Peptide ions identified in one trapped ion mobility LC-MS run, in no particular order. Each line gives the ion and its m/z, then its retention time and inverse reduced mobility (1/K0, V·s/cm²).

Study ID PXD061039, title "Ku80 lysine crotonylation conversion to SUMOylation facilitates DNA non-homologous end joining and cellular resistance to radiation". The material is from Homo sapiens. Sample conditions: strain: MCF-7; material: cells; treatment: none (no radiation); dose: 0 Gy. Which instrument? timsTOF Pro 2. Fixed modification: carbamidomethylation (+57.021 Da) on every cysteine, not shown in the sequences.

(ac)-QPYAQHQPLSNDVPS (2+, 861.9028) RT 28.8 min; 1/K0 = 1.137
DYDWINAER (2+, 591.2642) RT 35.3 min; 1/K0 = 0.905
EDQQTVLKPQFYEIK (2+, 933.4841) RT 39.1 min; 1/K0 = 1.166
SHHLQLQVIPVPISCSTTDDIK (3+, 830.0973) RT 49.2 min; 1/K0 = 0.967
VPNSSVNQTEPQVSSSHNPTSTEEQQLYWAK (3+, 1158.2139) RT 33.5 min; 1/K0 = 1.133
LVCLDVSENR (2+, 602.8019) RT 24.6 min; 1/K0 = 0.926
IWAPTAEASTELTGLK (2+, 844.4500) RT 53.9 min; 1/K0 = 1.152
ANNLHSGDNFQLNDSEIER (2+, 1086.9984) RT 26.7 min; 1/K0 = 1.205
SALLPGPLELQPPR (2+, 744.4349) RT 60.9 min; 1/K0 = 1.016
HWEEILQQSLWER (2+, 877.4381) RT 58.7 min; 1/K0 = 1.132
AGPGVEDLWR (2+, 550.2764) RT 37.9 min; 1/K0 = 0.870
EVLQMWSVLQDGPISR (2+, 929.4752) RT 76.1 min; 1/K0 = 1.133
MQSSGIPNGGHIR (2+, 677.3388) RT 8.2 min; 1/K0 = 0.979
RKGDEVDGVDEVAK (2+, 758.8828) RT 6.7 min; 1/K0 = 1.000
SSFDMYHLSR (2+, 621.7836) RT 25.2 min; 1/K0 = 0.939
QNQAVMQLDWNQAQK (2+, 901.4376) RT 36.6 min; 1/K0 = 1.107
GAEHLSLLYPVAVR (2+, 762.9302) RT 46.0 min; 1/K0 = 1.050
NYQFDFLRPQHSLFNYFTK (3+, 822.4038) RT 70.4 min; 1/K0 = 0.956
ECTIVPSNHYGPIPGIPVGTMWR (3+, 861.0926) RT 67.7 min; 1/K0 = 0.965
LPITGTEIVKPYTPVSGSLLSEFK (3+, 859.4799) RT 72.6 min; 1/K0 = 1.006
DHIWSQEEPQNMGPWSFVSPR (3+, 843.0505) RT 64.6 min; 1/K0 = 0.946
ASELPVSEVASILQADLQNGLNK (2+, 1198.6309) RT 85.9 min; 1/K0 = 1.301
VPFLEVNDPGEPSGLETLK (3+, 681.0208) RT 63.9 min; 1/K0 = 0.958
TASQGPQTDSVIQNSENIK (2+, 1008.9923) RT 22.6 min; 1/K0 = 1.158
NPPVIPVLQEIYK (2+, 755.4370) RT 70.0 min; 1/K0 = 1.033
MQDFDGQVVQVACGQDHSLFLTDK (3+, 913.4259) RT 58.2 min; 1/K0 = 1.085
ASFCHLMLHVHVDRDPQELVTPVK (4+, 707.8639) RT 43.2 min; 1/K0 = 0.930
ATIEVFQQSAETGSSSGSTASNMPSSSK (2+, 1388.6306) RT 33.6 min; 1/K0 = 1.334
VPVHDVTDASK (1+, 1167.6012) RT 6.1 min; 1/K0 = 1.070
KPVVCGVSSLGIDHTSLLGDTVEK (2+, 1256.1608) RT 46.1 min; 1/K0 = 1.334
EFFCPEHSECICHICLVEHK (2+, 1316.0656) RT 37.1 min; 1/K0 = 1.324
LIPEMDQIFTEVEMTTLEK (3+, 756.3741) RT 86.1 min; 1/K0 = 0.956
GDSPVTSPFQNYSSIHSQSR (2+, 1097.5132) RT 30.0 min; 1/K0 = 1.220
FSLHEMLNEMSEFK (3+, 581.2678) RT 73.4 min; 1/K0 = 0.837
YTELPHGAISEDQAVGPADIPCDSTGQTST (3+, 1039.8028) RT 46.3 min; 1/K0 = 1.048
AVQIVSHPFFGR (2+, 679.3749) RT 33.8 min; 1/K0 = 1.018
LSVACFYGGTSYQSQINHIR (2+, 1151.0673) RT 45.8 min; 1/K0 = 1.353